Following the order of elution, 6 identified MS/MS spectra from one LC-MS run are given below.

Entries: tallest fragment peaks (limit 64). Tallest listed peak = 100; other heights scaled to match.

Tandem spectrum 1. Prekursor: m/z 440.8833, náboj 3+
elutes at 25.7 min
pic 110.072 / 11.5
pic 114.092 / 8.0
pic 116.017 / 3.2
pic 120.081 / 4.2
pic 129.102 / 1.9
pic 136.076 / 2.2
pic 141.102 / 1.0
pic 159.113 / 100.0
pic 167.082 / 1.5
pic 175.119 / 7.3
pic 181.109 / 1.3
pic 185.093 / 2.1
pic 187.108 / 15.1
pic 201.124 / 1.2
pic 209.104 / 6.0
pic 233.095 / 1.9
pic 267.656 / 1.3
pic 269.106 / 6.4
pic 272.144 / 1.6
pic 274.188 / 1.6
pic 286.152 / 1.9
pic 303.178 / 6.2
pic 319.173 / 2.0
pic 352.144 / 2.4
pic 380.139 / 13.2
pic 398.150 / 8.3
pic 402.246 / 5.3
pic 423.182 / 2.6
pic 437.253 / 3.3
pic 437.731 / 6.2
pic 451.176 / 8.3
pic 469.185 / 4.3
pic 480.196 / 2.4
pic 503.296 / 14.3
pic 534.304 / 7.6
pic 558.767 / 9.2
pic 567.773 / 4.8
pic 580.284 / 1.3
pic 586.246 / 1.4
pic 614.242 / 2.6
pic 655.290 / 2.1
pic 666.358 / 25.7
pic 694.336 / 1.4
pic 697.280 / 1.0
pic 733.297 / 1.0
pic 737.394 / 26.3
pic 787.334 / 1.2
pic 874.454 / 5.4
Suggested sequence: SVEMHAYTVQR (0.99)
Mass error: -0.9 ppm
Fragment annotation:
* 159.113 = a2
* 737.394 = y6
* 666.358 = y5
* 187.108 = b2
* 503.296 = y4
* 380.139 = int EMH-18
* 110.072 = H immonium
* 558.767 = y9-18^2+
* 398.150 = int EMH
* 175.119 = y1
* 269.106 = int MH
* 303.178 = y2
* 437.731 = y7^2+
* 209.104 = int HA
* 874.454 = y7
* 402.246 = y3
* 567.773 = y9^2+
* 469.185 = int EMHA
* 136.076 = Y immonium
* 655.290 = b6
* 286.152 = y2-17
* 181.109 = int HA-28
* 201.124 = int TV

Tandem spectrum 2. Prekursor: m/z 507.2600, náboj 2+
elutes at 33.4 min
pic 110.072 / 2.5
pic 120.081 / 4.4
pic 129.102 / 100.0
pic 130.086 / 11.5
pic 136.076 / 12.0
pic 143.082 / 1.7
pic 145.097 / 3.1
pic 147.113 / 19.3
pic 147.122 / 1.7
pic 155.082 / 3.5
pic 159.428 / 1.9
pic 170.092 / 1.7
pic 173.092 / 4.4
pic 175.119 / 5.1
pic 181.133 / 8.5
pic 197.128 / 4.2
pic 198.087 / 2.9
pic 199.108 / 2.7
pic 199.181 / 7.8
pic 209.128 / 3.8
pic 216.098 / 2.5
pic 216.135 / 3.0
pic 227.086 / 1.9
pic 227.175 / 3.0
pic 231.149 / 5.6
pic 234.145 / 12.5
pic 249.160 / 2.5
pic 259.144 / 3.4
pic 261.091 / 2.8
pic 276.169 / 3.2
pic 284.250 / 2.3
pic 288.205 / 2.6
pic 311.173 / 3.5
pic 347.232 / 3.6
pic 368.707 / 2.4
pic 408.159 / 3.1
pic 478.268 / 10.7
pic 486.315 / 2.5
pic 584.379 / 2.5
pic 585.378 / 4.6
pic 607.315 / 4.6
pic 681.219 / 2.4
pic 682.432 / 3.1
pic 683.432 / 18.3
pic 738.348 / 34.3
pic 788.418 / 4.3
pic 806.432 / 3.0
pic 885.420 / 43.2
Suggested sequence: KFMEMLSK (0.99)
Mass error: -3.1 ppm
Fragment annotation:
* 129.102 = y1-18
* 885.420 = y7
* 738.348 = y6
* 147.113 = y1
* 234.145 = y2
* 130.086 = y1-17
* 478.268 = y4
* 607.315 = y5
* 120.081 = F immonium
* 347.232 = y3
* 259.144 = b2-17
* 276.169 = b2
* 408.159 = int FME
* 216.135 = y2-18

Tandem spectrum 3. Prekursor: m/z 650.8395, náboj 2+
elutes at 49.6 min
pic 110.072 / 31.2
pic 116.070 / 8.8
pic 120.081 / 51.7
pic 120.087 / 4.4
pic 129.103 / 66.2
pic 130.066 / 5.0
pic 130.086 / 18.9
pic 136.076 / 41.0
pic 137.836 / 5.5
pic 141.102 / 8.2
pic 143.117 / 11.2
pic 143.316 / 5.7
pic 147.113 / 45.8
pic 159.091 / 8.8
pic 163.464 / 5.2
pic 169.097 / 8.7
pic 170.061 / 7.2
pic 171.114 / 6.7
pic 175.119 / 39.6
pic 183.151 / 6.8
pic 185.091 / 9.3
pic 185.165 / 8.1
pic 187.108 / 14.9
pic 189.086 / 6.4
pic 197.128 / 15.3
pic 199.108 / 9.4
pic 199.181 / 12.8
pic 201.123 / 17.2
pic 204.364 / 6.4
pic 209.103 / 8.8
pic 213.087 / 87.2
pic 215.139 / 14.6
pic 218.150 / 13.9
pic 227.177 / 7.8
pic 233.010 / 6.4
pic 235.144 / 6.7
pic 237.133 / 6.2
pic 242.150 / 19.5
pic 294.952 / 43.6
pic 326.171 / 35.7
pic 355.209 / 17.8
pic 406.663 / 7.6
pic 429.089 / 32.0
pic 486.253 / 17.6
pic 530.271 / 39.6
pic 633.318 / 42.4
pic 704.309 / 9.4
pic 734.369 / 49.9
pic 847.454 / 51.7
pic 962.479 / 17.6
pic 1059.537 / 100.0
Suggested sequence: AGLPDLTFMHAK (0.99)
Mass error: -0.1 ppm
Fragment annotation:
* 1059.537 = y9
* 213.087 = int PD
* 129.103 = y1-18
* 120.081 = F immonium
* 847.454 = y7
* 734.369 = y6
* 147.113 = y1
* 633.318 = y5
* 530.271 = y9^2+
* 326.171 = int LPD
* 110.072 = H immonium
* 242.150 = b3
* 130.086 = y1-17
* 355.209 = y3
* 486.253 = y4
* 962.479 = y8
* 201.123 = y2-17
* 197.128 = int LT-18
* 215.139 = int LT
* 218.150 = y2
* 143.117 = int GL-28
* 185.091 = int PD-28
* 209.103 = int HA
* 171.114 = int GL

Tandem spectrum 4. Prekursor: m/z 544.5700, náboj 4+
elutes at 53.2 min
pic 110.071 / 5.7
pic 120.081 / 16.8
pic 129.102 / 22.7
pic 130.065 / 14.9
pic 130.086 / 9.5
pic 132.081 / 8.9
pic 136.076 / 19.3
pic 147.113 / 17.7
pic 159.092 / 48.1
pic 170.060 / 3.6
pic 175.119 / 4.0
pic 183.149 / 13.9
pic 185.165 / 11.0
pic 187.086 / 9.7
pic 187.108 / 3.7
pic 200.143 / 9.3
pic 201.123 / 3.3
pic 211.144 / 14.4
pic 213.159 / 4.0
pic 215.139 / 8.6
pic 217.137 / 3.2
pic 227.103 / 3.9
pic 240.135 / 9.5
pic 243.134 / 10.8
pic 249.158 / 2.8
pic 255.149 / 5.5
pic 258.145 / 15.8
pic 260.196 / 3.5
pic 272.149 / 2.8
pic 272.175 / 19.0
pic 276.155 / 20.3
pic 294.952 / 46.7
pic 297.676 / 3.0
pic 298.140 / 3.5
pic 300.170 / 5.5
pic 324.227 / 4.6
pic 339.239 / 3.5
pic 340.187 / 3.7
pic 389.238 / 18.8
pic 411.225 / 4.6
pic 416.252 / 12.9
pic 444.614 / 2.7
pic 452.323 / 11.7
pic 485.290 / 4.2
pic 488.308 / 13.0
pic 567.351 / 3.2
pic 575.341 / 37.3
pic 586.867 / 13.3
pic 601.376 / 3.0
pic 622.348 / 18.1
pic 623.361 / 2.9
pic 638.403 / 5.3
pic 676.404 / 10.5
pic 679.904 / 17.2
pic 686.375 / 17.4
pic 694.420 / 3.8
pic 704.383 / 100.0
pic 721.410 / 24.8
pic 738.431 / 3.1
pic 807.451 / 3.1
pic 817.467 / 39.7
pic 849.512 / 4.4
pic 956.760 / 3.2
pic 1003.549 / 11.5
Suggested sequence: RLNTHVKPLIWIESVIEK (0.99)
Mass error: -3.1 ppm
Fragment annotation:
* 704.383 = y6
* 159.092 = W immonium
* 817.467 = y7
* 575.341 = y5
* 721.410 = b6
* 129.102 = y1-18
* 276.155 = y2
* 272.175 = int IW-28
* 389.238 = y3
* 622.348 = b5
* 147.113 = y1
* 686.375 = y6-18
* 679.904 = b11^2+
* 258.145 = y2-18
* 211.144 = int PL
* 183.149 = int PL-28
* 586.867 = b10^2+
* 488.308 = y4
* 416.252 = b7-18^2+
* 452.323 = int KPLI
* 1003.549 = y8
* 185.165 = int VI-28
* 243.134 = int IE
* 130.086 = y1-17
* 215.139 = int IE-28
* 110.071 = H immonium
* 300.170 = int IW
* 324.227 = int PLI
* 849.512 = b7
* 485.290 = b4
* 213.159 = int VI
* 187.108 = int SV
* 339.239 = int KPL

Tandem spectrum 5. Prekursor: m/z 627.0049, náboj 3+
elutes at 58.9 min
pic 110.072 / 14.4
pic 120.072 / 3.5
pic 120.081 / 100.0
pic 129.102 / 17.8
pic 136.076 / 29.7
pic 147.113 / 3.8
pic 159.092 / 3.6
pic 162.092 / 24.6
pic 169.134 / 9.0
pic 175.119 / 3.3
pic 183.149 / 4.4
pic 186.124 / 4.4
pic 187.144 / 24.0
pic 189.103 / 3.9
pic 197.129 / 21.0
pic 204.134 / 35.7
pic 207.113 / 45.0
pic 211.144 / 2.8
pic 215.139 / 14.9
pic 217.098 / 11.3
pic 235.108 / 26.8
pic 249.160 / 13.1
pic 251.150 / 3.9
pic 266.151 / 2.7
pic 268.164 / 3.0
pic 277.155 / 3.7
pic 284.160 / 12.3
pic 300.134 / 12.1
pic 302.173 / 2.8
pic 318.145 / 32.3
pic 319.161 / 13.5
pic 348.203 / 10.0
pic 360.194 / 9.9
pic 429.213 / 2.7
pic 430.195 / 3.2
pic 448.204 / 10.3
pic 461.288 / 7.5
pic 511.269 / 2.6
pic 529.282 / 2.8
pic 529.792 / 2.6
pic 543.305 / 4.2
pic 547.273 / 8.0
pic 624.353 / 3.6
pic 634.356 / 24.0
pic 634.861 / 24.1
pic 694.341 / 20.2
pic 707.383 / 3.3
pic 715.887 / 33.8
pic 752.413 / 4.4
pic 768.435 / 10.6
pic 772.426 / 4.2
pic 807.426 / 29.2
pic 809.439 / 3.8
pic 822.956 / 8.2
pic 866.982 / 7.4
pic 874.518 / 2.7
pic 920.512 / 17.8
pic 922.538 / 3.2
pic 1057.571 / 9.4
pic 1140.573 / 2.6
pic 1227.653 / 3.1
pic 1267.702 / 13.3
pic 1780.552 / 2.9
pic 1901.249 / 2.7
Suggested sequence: FSTLYPLHILFVEDGK (0.99)
Mass error: +0.1 ppm
Fragment annotation:
* 120.081 = F immonium
* 207.113 = a2
* 204.134 = y2
* 715.887 = y12^2+
* 318.145 = b3-18
* 136.076 = Y immonium
* 807.426 = y7
* 235.108 = b2
* 634.861 = y11^2+ isotope
* 187.144 = int TL-28
* 634.356 = y11^2+
* 197.129 = int TL-18
* 694.341 = y6
* 129.102 = y1-18
* 920.512 = y8
* 215.139 = int TL
* 110.072 = H immonium
* 319.161 = y3
* 1267.702 = y11
* 249.160 = int LY-28
* 284.160 = int STL-18
* 217.098 = b2-18
* 448.204 = y4
* 348.203 = int PLH
* 1057.571 = y9
* 822.956 = y14^2+
* 547.273 = y5
* 461.288 = int PLHI
* 183.149 = int PL-28
* 186.124 = y2-18
* 772.426 = y13^2+
* 251.150 = int LH
* 147.113 = y1
* 277.155 = int LY
* 430.195 = y4-18
* 529.282 = y9^2+
* 302.173 = int STL
* 211.144 = int PL
* 511.269 = int YPLH

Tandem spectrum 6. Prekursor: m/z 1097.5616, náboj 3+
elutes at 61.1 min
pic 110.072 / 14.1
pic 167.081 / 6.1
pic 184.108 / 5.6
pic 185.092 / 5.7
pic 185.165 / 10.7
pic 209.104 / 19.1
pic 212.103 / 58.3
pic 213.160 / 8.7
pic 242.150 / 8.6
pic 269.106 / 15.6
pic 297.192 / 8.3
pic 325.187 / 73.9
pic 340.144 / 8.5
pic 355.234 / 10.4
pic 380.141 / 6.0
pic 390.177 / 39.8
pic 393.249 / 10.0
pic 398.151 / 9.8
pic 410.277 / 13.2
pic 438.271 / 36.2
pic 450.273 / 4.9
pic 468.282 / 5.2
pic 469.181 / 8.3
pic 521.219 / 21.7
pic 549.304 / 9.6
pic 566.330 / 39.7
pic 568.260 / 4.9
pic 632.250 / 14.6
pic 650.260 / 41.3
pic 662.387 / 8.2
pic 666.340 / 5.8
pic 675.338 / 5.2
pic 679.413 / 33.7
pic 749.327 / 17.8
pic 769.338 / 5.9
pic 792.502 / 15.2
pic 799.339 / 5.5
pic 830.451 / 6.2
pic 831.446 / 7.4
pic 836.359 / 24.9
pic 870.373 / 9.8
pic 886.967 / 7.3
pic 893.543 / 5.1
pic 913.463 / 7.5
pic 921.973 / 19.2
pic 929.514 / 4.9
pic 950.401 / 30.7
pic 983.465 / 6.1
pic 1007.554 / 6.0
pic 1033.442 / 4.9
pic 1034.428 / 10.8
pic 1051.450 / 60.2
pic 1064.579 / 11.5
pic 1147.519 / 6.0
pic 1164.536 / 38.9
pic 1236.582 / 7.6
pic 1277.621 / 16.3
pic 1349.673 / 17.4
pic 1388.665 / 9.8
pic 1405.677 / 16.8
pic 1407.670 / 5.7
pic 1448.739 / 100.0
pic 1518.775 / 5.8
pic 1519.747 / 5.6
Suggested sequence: VLTTAGSYVRDDAVPNLIQLITNSVEMHAY (0.90)
Mass error: -0.7 ppm
Fragment annotation:
* 1448.739 = b14
* 325.187 = int PNL
* 1051.450 = y9
* 212.103 = int PN
* 650.260 = y5
* 390.177 = y3
* 566.330 = int PNLIQ
* 1164.536 = y10
* 438.271 = int PNLI
* 679.413 = int PNLIQL
* 950.401 = y8
* 836.359 = y7
* 521.219 = y4
* 921.973 = y16^2+
* 209.104 = int HA
* 749.327 = y6
* 1349.673 = b13
* 1405.677 = y12
* 1277.621 = y11
* 269.106 = int MH
* 632.250 = y5-18
* 110.072 = H immonium
* 1034.428 = y9-17
* 185.165 = a2
* 355.234 = int LIQ
* 398.151 = int EMH
* 213.160 = b2
* 242.150 = int IQ
* 340.144 = int MHA
* 913.463 = y16-17^2+
* 886.967 = b17^2+
* 380.141 = int EMH-18
* 1147.519 = y10-17
* 666.340 = b13-18^2+
* 1518.775 = y13
* 184.108 = int PN-28
* 675.338 = b13^2+
* 468.282 = b5-18
* 1033.442 = y9-18

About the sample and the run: Sample organism: Homo sapiens. Fragmentation by HCD.